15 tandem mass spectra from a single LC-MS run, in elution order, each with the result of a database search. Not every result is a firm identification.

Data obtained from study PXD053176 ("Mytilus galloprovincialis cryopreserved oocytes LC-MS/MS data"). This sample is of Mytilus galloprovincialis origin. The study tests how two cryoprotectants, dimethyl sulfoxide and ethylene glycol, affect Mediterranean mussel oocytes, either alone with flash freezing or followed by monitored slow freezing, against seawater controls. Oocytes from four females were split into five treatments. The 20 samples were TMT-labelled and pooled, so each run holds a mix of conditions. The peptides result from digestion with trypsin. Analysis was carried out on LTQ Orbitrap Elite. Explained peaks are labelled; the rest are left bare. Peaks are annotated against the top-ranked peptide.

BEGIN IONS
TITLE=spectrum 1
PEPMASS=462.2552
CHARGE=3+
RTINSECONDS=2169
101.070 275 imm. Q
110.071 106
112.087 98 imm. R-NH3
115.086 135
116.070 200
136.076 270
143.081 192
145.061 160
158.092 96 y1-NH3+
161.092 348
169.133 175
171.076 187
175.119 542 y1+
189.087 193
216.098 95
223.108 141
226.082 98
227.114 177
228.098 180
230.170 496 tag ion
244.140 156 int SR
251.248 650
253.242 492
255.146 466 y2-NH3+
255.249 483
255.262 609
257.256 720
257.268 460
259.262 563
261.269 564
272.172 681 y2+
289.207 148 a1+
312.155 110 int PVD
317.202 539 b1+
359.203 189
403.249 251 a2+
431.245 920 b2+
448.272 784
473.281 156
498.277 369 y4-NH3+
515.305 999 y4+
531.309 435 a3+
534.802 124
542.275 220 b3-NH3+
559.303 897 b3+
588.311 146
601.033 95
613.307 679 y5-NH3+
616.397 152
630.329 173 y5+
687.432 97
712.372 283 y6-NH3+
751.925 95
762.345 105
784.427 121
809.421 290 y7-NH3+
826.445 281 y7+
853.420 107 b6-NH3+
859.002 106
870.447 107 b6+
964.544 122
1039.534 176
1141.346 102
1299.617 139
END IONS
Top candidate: (tmt)-SNQPVDSRPR
Certainty: 98%
Precursor neutral mass: 1383.744 Da

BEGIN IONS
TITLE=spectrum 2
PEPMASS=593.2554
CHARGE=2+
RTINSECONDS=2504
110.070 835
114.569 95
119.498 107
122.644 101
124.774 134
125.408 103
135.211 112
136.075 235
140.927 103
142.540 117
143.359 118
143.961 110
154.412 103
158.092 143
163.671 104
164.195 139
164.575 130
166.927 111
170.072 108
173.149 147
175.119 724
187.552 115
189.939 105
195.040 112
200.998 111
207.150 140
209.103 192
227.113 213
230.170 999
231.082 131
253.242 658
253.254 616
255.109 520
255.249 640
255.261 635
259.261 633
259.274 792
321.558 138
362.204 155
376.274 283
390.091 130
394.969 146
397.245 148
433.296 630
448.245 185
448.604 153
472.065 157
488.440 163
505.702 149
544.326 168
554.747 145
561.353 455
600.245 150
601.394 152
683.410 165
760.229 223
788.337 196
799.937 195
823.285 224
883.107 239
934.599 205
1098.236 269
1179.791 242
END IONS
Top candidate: no confident match
Precursor neutral mass: 1184.496 Da

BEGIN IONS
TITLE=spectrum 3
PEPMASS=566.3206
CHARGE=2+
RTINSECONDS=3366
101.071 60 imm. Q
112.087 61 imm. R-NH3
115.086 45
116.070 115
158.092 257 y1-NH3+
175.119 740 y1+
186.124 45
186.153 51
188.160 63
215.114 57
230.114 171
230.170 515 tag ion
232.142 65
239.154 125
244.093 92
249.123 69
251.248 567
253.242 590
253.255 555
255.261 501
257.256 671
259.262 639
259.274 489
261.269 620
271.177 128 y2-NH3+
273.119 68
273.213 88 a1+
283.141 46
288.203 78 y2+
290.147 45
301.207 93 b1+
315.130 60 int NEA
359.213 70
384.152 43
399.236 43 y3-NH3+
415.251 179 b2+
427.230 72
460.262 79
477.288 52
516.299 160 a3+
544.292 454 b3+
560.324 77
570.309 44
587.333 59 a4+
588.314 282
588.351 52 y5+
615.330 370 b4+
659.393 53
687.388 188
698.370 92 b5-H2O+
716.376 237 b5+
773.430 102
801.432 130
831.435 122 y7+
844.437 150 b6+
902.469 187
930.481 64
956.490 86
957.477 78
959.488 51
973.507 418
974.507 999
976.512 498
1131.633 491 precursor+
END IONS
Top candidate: (tmt)-ANEATQLR
Certainty: 95%
Precursor neutral mass: 1130.627 Da

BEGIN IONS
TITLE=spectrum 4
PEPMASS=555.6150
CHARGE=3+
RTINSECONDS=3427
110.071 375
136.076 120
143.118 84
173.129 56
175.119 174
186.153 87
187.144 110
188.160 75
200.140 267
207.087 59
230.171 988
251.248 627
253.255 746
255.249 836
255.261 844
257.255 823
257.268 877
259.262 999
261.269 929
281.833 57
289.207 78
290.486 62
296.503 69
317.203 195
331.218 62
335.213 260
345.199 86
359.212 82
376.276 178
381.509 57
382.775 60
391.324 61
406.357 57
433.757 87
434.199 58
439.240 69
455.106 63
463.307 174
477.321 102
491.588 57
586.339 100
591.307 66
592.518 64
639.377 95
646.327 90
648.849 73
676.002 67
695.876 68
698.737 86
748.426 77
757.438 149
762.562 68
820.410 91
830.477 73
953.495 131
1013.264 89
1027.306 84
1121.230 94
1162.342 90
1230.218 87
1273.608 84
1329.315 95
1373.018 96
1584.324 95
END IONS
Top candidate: unknown
Precursor neutral mass: 1663.823 Da

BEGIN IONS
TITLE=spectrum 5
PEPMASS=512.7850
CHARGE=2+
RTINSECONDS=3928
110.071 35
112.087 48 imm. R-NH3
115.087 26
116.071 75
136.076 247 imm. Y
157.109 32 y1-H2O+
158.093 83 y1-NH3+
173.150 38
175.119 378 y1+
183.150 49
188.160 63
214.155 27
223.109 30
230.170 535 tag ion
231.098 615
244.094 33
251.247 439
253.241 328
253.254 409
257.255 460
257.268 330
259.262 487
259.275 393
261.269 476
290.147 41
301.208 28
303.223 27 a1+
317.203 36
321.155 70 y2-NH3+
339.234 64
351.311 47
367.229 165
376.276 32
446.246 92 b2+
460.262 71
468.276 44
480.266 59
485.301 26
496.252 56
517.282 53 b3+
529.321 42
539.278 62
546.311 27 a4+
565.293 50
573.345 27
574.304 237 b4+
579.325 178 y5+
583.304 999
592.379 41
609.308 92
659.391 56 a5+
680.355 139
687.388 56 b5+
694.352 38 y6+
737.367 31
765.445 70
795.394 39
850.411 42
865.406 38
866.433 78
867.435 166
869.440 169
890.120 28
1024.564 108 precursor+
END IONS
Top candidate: (tmt)-TDAGIYR
Certainty: 85%
Lower-ranked matches: none of these (15%)
Precursor neutral mass: 1023.555 Da

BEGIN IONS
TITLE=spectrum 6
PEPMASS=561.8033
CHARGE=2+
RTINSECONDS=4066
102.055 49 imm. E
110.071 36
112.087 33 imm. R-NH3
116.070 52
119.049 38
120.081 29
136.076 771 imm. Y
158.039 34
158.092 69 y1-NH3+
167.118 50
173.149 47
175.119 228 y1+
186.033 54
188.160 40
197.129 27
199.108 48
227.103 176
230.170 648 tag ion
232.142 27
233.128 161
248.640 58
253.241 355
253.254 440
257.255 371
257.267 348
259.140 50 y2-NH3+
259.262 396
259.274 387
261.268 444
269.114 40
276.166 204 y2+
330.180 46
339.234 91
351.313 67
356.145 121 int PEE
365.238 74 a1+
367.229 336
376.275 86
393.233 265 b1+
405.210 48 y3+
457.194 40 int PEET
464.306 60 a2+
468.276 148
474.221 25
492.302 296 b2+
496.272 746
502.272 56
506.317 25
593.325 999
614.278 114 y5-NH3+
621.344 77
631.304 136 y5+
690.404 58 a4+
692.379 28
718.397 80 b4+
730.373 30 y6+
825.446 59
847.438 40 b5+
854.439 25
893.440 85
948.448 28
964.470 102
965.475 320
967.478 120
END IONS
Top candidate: (tmt)-YVPEETR
Certainty: 70%
Lower-ranked matches: none of these (30%)
Precursor neutral mass: 1121.592 Da

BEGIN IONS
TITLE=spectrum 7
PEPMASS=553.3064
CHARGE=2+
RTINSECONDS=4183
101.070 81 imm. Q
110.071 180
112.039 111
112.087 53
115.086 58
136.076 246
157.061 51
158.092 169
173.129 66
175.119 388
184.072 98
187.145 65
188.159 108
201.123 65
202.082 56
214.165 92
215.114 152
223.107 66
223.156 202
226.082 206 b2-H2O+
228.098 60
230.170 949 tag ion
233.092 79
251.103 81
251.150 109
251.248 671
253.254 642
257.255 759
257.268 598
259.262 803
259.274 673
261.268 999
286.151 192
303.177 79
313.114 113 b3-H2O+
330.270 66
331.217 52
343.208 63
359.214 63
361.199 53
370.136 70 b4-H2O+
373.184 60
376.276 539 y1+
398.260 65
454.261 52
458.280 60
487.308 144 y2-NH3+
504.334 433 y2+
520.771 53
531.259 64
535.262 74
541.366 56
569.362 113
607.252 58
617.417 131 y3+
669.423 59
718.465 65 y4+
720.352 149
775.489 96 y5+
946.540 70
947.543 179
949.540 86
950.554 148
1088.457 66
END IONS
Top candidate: (ac)-SNSGTLQK(tmt)
Certainty: 90%
Precursor neutral mass: 1104.598 Da

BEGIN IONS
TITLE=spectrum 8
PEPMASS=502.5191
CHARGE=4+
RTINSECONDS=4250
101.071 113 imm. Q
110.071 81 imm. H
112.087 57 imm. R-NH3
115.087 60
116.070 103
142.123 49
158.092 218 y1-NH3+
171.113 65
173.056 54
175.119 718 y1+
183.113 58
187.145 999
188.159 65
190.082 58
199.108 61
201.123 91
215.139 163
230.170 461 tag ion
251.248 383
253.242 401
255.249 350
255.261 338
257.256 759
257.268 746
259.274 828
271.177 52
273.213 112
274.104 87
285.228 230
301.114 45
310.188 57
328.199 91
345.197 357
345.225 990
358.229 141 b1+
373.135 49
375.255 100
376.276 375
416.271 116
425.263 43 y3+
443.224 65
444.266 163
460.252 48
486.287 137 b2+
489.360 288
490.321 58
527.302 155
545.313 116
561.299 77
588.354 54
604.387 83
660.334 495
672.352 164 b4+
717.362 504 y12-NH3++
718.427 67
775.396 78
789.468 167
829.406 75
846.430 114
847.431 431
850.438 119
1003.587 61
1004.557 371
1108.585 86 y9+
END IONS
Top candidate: (tmt)-QQADQVPESVRDIHR
Certainty: 70%
Lower-ranked matches: none of these (30%)
Precursor neutral mass: 2006.047 Da

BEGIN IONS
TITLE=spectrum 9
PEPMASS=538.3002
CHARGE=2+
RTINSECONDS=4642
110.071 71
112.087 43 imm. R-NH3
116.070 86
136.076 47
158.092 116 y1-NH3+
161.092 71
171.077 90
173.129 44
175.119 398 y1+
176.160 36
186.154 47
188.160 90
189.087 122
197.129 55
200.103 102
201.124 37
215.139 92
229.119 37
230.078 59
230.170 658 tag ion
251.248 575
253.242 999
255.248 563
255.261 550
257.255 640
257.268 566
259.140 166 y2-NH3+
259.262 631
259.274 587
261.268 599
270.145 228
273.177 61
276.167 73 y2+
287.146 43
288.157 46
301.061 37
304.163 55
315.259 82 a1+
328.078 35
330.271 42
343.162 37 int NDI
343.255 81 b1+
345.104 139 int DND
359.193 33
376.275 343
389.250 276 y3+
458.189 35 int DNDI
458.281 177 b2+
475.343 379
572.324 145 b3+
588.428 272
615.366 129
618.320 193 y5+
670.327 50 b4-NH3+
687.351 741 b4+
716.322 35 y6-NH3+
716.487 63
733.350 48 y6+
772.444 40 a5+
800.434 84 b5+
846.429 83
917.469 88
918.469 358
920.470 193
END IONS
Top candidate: (tmt)-LDNDITR
Certainty: 90%
Precursor neutral mass: 1074.586 Da

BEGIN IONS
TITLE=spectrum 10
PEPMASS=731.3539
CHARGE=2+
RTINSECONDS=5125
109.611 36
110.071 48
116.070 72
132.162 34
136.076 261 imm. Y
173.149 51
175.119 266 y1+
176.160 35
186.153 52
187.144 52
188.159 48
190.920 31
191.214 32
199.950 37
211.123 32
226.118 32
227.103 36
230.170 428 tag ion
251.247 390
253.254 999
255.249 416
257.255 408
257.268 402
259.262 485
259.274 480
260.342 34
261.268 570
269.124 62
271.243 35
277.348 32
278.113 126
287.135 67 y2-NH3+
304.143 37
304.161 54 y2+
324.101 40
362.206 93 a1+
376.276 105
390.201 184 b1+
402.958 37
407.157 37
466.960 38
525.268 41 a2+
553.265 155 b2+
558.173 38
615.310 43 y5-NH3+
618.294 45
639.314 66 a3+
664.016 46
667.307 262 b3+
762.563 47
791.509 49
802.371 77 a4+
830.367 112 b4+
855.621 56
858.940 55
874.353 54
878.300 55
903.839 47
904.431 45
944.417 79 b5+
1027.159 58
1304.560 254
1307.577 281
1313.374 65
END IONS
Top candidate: (tmt)-C(cam)YNYNTLER
Certainty: 85%
Lower-ranked matches: none of these (15%)
Precursor neutral mass: 1460.693 Da

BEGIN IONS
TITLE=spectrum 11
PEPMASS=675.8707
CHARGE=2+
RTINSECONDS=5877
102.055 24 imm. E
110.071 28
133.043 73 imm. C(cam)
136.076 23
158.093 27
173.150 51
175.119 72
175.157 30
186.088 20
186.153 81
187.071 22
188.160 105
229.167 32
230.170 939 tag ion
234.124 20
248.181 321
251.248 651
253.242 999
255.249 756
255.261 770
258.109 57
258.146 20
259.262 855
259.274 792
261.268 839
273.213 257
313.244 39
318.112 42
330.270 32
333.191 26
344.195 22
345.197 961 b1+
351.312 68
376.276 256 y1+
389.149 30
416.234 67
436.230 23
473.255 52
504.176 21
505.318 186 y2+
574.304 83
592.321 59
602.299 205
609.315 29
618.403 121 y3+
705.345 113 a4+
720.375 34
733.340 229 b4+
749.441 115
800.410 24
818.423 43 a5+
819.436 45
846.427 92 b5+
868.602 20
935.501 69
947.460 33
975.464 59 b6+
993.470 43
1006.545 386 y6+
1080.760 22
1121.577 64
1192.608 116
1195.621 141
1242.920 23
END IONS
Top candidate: (tmt)-DEC(cam)VIEK(tmt)
Certainty: 35%
Lower-ranked matches: (tmt)-NEEMLEK(tmt) (20%); none of these (45%)
Another sequence also explains some of the peaks.
Precursor neutral mass: 1349.727 Da

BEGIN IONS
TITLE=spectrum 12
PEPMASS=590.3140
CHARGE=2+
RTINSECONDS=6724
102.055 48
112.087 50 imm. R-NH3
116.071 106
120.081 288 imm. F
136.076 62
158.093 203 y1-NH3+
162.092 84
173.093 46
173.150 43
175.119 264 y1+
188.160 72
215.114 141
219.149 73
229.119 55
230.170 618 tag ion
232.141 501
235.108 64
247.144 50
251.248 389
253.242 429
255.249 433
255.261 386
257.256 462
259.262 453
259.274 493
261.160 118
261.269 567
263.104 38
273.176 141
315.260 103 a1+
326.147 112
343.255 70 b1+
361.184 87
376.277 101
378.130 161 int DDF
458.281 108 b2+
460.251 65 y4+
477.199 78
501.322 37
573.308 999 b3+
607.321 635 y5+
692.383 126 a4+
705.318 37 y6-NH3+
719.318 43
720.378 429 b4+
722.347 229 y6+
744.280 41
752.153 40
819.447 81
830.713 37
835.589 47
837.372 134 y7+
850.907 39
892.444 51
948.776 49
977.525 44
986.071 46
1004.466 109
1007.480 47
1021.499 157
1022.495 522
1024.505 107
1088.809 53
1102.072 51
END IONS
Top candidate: (tmt)-LDDFDGIR
Certainty: 65%
Lower-ranked matches: none of these (35%)
Precursor neutral mass: 1178.613 Da

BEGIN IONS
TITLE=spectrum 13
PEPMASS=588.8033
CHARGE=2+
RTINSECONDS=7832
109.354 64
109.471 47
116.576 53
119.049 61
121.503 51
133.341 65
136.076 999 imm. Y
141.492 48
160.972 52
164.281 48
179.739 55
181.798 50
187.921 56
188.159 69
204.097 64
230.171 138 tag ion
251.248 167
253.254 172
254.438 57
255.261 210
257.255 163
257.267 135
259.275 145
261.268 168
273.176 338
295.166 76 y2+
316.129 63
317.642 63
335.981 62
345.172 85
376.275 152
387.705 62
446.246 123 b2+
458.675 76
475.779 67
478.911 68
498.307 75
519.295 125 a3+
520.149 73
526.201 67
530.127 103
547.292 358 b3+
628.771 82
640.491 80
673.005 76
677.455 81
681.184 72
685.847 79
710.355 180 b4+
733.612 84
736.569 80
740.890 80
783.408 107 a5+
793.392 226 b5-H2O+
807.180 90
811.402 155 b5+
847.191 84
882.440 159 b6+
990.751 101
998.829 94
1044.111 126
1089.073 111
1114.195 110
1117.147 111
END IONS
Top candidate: (tmt)-ESTYTAYL
Certainty: 50%
Lower-ranked matches: none of these (50%)
Precursor neutral mass: 1175.592 Da

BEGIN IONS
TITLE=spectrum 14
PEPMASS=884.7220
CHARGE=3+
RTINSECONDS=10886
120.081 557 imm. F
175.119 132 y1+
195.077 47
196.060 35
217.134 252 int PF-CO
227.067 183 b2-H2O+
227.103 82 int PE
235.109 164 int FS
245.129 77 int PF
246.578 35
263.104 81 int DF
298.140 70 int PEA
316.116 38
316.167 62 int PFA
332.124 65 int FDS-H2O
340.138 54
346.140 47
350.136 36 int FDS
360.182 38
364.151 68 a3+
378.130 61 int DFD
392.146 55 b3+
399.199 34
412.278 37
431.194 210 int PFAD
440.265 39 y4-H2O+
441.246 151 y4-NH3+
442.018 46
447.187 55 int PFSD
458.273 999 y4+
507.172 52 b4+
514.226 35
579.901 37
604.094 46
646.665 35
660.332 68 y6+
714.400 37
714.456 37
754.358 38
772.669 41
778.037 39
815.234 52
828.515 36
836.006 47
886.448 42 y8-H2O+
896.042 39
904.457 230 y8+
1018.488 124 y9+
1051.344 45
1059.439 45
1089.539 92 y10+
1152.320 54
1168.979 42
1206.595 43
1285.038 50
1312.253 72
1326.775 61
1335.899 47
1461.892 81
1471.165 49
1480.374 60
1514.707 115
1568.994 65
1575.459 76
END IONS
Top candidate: (ac)-SDFDSNPFADPEAQANPFSDPSVR
Certainty: 90%
Precursor neutral mass: 2651.144 Da

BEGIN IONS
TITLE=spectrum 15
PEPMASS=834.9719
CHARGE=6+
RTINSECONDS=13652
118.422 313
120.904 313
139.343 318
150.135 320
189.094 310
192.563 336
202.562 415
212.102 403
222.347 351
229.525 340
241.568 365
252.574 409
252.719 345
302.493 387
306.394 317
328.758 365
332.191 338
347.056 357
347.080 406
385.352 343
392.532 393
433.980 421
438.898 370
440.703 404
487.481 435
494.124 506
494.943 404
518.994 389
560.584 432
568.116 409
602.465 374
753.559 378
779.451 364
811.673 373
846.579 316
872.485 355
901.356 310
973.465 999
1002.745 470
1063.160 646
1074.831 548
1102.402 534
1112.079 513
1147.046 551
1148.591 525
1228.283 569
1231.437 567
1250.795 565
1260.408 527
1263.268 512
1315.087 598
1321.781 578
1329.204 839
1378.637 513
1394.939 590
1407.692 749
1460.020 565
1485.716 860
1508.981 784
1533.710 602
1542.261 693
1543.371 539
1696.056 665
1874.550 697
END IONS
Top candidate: not identified
Precursor neutral mass: 5003.788 Da